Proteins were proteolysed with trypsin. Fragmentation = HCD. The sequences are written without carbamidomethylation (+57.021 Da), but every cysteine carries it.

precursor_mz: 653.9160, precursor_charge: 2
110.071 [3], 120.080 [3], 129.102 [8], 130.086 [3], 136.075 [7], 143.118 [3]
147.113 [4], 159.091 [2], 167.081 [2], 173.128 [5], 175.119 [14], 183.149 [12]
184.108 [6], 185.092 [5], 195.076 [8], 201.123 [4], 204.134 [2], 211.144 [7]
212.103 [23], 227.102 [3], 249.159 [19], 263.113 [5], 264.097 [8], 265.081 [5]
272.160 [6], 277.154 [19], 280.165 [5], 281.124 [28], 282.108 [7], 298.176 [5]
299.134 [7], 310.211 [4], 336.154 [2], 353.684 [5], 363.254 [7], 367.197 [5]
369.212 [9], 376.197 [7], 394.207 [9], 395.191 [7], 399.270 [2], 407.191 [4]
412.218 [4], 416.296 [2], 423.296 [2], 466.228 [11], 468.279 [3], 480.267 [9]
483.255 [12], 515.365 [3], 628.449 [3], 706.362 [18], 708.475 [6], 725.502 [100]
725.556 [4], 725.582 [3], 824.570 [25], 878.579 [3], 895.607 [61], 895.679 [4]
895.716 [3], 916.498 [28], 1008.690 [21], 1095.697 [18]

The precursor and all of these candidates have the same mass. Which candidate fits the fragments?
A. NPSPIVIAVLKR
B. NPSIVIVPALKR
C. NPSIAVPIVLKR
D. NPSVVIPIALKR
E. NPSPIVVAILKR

Answer: C
Number of matched b and y ions: 6 for A, 7 for B, 13 for C, 5 for D and 5 for E.

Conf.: 0.99
What each peak is: internal PS-H2O = 167.081 | internal SI-CO = 173.128 | y1 = 175.119 | internal PI-CO = 183.149 | a2 = 184.108 | internal PS = 185.092 | b2-NH3 = 195.076 | internal SI = 201.123 | internal PI = 211.144 | b2 = 212.103 | internal SIA = 272.160 | internal PSI-H2O = 280.165 | b3-H2O = 281.124 | b3-NH3 = 282.108 | internal PSI = 298.176 | b3 = 299.134 | internal VPI = 310.211 | y6^2 = 363.254 | internal PSIA = 369.212 | b4-H2O = 394.207 | b4-NH3 = 395.191 | y3-NH3 = 399.270 | b4 = 412.218 | y3 = 416.296 | internal PIVL = 423.296 | b5-NH3 = 466.228 | internal PSIAV = 468.279 | b5 = 483.255 | y4 = 515.365 | y5 = 628.449 | y6-NH3 = 708.475 | y6 = 725.502 | y7 = 824.570 | y8-NH3 = 878.579 | y8 = 895.607 | y9 = 1008.690